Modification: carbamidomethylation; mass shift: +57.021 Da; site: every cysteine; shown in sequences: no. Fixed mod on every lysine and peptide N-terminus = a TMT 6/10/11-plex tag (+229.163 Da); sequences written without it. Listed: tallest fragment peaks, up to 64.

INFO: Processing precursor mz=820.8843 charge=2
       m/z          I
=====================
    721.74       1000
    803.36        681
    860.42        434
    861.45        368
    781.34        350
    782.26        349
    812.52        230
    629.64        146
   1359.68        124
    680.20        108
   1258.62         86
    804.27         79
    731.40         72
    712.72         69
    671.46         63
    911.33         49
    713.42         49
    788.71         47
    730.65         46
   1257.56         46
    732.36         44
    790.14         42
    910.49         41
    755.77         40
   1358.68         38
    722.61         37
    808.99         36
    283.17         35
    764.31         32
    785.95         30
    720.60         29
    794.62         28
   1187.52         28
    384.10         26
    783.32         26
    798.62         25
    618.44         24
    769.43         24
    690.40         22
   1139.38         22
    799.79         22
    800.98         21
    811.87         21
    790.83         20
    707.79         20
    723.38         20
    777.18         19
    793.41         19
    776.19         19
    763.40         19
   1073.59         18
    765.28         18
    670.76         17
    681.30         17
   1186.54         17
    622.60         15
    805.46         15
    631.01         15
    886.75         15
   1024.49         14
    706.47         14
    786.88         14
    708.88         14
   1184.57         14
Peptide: CIDLEPDNATTY
How sure: confident, 99%
Competing matches: n/a
Elemental formula: C67[13C]4H110N15[15N]O26S; Monoisotopic mass: 1639.7602 Da; Explained intensity: 23%; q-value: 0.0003; From protein: Mitochondrial import receptor subunit TOM70 (Tomm70, Q75Q39); Location: 504-515; Organism: Rattus norvegicus; Specificity: one end was not made by the enzyme; Order not shown by the fragments: C1-D3, P6-N8, T11-Y12
What each peak is: b5 at 860.42 | y7 at 781.34 | b4 at 731.40 | b4-H2O at 713.42 | b9 at 1257.56 | b4 isotope at 732.36 | y8 at 910.49 | b10 at 1358.68 | y2 at 283.17 | y7-NH3 at 764.31 | y3 at 384.10 | b3 at 618.44 | precursor-H2O++ at 811.87 | y7-NH3 isotope at 765.28 | b8 at 1186.54

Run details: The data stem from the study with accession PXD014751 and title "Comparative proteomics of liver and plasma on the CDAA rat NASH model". organism=Rattus norvegicus. Sample details: strain: Han Wistar (RjHan:WI); time: 12 weeks on diet; diet: CDAA and CSAA animals mixed in one TMT plex. Digestion enzyme: trypsin. Which instrument and fragmentation? Orbitrap Fusion Lumos and CID. Expect fragment mass errors of up to 0.5 m/z.